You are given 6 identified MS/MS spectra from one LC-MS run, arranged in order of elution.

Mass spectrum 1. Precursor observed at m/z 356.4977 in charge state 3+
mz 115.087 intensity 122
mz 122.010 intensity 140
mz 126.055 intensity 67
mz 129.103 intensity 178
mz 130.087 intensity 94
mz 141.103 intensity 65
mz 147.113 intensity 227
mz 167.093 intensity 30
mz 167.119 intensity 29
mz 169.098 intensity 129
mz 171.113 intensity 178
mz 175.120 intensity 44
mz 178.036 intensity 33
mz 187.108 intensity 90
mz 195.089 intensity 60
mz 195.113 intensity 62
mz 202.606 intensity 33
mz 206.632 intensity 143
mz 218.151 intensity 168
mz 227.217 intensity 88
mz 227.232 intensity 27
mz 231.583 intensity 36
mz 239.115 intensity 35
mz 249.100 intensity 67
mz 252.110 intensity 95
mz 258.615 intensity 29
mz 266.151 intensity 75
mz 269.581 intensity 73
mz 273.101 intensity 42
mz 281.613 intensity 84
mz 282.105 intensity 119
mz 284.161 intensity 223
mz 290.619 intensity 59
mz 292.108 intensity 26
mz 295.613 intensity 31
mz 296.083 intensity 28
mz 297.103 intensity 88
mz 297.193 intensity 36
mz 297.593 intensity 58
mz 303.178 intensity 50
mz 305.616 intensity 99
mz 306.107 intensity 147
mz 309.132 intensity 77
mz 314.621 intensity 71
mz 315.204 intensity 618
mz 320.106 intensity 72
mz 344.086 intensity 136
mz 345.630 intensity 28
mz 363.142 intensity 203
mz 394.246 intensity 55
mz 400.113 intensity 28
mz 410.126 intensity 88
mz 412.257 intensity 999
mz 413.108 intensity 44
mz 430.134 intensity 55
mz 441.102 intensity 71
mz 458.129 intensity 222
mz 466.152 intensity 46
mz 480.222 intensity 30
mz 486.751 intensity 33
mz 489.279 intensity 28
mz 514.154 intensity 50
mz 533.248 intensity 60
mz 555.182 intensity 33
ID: C[+45.9877]GHNPTPPAK (confidence 90%)
Assigned peaks: {"a(1)": 122.010, "y(1)-H2O": 129.103, "y(1)-NH3": 130.087, "int(PA-CO)": 141.103, "y(1)": 147.113, "int(GH-CO)": 167.093, "int(PP-CO)": 167.119, "int(PA)": 169.098, "int(GH)": 195.089, "int(PP)": 195.113, "y(4)^2+": 206.632, "y(2)": 218.151, "int(HN)": 252.110, "int(PPA)": 266.151, "b(5)-NH3^2+": 269.581, "y(3)-H2O": 297.193, "int(GHN)": 309.132, "y(3)": 315.204, "b(6)-NH3^2+": 320.106, "b(3)": 344.086, "y(4)-H2O": 394.246, "y(4)": 412.257, "a(4)": 430.134, "b(4)-NH3": 441.102, "b(4)": 458.129, "b(5)": 555.182}

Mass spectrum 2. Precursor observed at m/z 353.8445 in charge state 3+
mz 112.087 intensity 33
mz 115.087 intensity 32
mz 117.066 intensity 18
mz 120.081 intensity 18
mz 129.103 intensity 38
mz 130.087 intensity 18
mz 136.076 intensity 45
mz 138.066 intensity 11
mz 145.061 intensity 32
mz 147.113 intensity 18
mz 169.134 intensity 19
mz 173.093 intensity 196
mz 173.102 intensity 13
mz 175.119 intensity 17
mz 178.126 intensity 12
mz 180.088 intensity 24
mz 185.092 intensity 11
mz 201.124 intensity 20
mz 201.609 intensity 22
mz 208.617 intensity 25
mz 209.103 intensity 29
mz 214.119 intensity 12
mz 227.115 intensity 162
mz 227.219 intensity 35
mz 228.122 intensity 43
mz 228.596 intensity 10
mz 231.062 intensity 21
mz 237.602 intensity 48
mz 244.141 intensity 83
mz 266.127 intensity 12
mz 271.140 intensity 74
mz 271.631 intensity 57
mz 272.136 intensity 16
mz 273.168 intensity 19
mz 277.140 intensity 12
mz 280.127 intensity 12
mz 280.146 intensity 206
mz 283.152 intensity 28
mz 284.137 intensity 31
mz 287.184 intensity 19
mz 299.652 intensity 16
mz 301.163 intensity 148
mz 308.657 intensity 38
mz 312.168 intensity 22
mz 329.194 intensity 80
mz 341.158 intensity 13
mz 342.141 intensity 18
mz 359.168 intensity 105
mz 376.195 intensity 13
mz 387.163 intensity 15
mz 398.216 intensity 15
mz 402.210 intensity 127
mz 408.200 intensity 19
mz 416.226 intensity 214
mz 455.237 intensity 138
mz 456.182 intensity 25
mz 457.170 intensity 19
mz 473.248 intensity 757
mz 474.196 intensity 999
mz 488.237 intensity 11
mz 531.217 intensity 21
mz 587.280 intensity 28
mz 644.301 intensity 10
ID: SVSAAGGGGSGPR (confidence 90%)
Error: +1.1 ppm
Intensity explained: 31%
Residues whose order the peaks leave open: S1-G8, G11-P12
Assigned peaks: {"imm(R-NH3)": 112.087, "y(1)": 175.119, "y(4)^2+": 208.617, "y(5)-H2O^2+": 228.122, "y(3)-NH3": 312.168, "y(3)": 329.194, "y(4)-H2O": 398.216, "y(4)": 416.226, "y(5)-H2O": 455.237, "y(5)": 473.248, "b(8)": 587.280, "b(9)": 644.301}

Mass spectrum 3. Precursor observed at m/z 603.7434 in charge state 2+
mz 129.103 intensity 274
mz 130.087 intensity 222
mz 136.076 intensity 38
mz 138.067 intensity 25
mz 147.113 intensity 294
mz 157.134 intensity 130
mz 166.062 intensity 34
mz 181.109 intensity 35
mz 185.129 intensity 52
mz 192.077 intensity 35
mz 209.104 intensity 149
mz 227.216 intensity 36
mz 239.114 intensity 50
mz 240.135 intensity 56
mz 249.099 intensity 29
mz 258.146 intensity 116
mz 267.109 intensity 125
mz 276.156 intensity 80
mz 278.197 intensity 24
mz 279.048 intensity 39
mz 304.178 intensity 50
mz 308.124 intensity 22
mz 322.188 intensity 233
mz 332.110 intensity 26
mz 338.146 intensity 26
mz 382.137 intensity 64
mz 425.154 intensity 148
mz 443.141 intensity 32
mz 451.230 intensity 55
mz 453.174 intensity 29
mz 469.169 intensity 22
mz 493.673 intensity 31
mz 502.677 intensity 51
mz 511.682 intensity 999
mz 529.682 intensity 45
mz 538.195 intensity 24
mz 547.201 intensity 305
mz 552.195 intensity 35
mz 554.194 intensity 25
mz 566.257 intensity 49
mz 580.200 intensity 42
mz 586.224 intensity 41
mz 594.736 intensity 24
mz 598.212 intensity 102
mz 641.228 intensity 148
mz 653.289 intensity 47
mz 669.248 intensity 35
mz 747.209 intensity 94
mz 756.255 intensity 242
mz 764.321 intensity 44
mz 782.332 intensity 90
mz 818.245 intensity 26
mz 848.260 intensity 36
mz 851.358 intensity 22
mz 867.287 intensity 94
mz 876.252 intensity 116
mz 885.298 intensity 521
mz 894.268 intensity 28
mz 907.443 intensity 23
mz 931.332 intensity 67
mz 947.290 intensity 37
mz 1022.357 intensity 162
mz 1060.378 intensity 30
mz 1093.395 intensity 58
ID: LAHEDSEC[+45.9877]EK (confidence 90%)
Assigned peaks: {"y(1)-H2O": 129.103, "y(1)-NH3": 130.087, "y(1)": 147.113, "a(2)": 157.134, "int(AH-CO)": 181.109, "b(2)": 185.129, "int(AH)": 209.104, "int(HE-CO)": 239.114, "int(HE-H2O)": 249.099, "y(2)-H2O": 258.146, "int(HE)": 267.109, "y(2)": 276.156, "int(EC[+45.9877])": 279.048, "b(3)-H2O": 304.178, "b(3)": 322.188, "int(EDS)": 332.110, "int(AHE)": 338.146, "int(HED)": 382.137, "y(3)": 425.154, "b(4)": 451.230, "int(AHED)": 453.174, "int(HEDS)": 469.169, "y(8)-H2O^2+": 502.677, "y(8)^2+": 511.682, "y(9)-H2O^2+": 538.195, "y(9)^2+": 547.201, "y(4)": 554.194, "b(5)": 566.257, "precursor-H2O^2+": 594.736, "y(5)": 641.228, "b(6)": 653.289, "y(6)": 756.255, "b(7)-H2O": 764.321, "b(7)": 782.332, "y(7)-H2O": 867.287, "y(7)": 885.298, "b(8)": 931.332, "y(8)": 1022.357, "b(9)": 1060.378, "y(9)": 1093.395}

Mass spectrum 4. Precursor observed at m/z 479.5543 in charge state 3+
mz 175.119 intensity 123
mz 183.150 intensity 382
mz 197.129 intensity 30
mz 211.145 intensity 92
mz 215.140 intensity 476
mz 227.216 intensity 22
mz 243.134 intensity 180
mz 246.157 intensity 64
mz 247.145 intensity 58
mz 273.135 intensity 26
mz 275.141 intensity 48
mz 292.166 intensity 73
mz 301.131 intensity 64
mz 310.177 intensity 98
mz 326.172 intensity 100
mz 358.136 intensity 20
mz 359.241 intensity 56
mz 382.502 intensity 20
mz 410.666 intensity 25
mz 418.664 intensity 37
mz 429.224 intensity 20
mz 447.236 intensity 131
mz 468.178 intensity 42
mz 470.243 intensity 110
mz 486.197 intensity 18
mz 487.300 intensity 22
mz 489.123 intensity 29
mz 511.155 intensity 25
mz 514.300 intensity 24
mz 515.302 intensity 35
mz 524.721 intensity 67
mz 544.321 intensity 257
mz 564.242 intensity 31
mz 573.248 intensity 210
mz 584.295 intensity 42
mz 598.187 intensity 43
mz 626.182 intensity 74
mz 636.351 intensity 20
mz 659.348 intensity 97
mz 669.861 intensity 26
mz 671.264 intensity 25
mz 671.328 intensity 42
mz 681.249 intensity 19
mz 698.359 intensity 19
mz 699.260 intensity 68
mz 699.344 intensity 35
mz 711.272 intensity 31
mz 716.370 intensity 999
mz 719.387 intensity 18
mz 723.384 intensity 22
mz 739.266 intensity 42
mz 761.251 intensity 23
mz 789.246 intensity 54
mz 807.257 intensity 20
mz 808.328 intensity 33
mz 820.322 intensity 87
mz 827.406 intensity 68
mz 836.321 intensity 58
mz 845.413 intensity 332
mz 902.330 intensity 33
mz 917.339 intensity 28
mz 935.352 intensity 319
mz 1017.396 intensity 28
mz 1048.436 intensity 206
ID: YKPLDC[+45.9877]SHHYK (confidence 90%)
Assigned peaks: {"b(2)-NH3": 275.141, "b(2)": 292.166, "y(2)": 310.177, "int(PLD)": 326.172, "y(9)^3+": 382.502, "y(6)^2+": 410.666, "y(3)-H2O": 429.224, "y(3)": 447.236, "y(7)^2+": 468.178, "int(DC[+45.9877]SH)": 489.123, "int(C[+45.9877]SHH)": 511.155, "y(8)^2+": 524.721, "b(9)^2+": 564.242, "y(9)^2+": 573.248, "y(4)": 584.295, "y(5)": 671.328, "int(PLDC[+45.9877]SH)": 699.260, "y(6)": 820.322, "y(7)-H2O": 917.339, "y(7)": 935.352, "y(8)": 1048.436}

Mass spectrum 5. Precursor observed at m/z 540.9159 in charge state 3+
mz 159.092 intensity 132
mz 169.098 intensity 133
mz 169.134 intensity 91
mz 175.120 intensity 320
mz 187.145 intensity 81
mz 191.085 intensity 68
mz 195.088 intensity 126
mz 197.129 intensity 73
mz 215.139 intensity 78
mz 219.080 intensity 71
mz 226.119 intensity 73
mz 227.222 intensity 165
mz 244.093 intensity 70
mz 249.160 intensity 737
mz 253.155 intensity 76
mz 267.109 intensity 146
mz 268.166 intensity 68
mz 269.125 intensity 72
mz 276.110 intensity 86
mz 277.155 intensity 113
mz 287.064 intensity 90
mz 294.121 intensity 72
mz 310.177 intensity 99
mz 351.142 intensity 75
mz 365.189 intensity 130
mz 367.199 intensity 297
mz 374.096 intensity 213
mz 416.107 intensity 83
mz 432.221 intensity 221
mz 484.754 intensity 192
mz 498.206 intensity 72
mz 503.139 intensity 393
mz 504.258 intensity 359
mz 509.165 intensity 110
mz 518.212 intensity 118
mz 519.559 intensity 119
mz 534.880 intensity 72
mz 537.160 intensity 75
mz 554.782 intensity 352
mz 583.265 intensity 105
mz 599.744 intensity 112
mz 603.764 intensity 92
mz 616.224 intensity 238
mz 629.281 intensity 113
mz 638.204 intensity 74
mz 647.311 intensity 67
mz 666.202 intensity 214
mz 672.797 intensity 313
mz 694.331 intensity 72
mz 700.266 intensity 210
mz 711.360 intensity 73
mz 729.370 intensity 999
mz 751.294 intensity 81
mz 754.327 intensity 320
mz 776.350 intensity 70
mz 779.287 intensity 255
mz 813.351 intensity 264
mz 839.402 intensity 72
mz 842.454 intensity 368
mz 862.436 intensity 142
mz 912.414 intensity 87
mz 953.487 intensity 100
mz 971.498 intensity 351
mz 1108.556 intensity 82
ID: LYSC[+45.9877]HELPQHGYK (confidence 90%)
Assigned peaks: {"int(HG)": 195.088, "int(PQ)": 226.119, "a(2)": 249.160, "int(HE)": 267.109, "b(2)": 277.155, "int(C[+45.9877]H)": 287.064, "y(2)": 310.177, "y(6)^2+": 365.189, "y(3)": 367.199, "int(SC[+45.9877]H)": 374.096, "int(C[+45.9877]HE)": 416.107, "int(SC[+45.9877]HE)": 503.139, "y(4)": 504.258, "int(YSC[+45.9877]H)": 537.160, "y(9)^2+": 554.782, "int(PQHGY)": 583.265, "y(10)^2+": 629.281, "y(11)^2+": 672.797, "y(6)": 729.370, "a(6)": 751.294, "y(12)^2+": 754.327, "b(6)": 779.287, "y(7)": 842.454, "y(8)-H2O": 953.487, "y(8)": 971.498, "y(9)": 1108.556}

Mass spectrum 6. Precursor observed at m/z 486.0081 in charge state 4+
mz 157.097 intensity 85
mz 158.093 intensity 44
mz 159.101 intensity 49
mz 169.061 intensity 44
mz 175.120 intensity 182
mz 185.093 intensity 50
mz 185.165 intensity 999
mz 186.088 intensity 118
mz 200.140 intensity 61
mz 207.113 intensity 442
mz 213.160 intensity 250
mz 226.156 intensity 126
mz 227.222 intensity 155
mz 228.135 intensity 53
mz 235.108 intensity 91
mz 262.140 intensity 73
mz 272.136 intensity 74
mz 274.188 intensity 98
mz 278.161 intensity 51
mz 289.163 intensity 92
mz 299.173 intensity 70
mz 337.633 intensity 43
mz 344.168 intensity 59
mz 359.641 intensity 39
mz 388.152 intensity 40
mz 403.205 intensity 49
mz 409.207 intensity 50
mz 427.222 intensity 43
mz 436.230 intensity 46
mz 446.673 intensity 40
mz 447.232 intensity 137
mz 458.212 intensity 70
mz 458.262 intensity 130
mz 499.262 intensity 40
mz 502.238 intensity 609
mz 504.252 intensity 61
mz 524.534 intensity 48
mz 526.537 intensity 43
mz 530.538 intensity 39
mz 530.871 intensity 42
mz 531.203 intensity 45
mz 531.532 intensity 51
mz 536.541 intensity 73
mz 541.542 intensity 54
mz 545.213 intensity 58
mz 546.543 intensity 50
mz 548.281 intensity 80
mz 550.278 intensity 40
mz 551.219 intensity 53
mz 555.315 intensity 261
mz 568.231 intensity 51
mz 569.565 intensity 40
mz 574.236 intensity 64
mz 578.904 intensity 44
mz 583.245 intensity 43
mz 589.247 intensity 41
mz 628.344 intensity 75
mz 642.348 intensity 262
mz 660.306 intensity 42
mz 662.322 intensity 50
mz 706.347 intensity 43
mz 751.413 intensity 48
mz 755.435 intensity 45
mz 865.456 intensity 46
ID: AYPKPTVNNNSISPPVDK (confidence 90%)
Error: +1.5 ppm
Intensity explained: 22%
Residues whose order the peaks leave open: A1-Y2, P3-N10, P15-V16, D17-K18
Assigned peaks: {"a(2)": 207.113, "b(2)": 235.108, "y(2)": 262.140, "y(5)^2+": 278.161, "int(PPVD)": 409.207, "y(4)": 458.262, "b(10)^2+": 550.278, "y(5)": 555.315, "y(6)": 642.348, "y(7)": 755.435}

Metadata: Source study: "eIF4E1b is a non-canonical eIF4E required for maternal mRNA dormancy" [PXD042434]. The sample derives from Danio rerio. The study asks how the germline-specific cap-binding protein eIF4E1b stores and represses maternal mRNAs in zebrafish. Interaction partners were identified by anti-GFP immunoprecipitation with mass spectrometry from oocytes and embryos expressing GFP-tagged eIF4E1b or eIF4E1c, with wild-type lysates as bead controls. TMT proteomics of embryo stages and proteomics of mutant gonads were also performed. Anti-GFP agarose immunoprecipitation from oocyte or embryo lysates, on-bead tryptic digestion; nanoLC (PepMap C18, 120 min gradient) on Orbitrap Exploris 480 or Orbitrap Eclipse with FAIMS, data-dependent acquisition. Peptides were produced with trypsin as the protease. MS2 fragmentation method: HCD.